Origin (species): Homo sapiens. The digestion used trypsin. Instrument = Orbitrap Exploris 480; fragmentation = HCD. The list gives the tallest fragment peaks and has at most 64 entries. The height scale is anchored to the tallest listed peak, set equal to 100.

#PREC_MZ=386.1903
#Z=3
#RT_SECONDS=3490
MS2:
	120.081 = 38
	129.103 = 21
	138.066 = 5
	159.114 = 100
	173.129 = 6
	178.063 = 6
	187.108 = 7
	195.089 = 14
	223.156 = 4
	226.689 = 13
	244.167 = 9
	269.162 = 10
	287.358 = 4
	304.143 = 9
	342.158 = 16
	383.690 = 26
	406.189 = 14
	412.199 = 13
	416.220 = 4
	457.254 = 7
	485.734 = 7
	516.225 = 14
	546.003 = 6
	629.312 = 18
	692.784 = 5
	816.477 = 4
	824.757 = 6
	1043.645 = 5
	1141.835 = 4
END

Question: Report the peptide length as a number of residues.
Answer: 10 amino acid residues.

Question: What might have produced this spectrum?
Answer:
- SVFGHIC[Carbamidomethyl]SHL (99%)

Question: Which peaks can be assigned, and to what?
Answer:
120.081: immonium F
159.114: a_2
187.108: b_2
195.089: GH internal
269.162: y_2
342.158: FGH internal
383.690: y_6 2+
412.199: y_7 2+
485.734: y_8 2+
516.225: y_4
629.312: y_5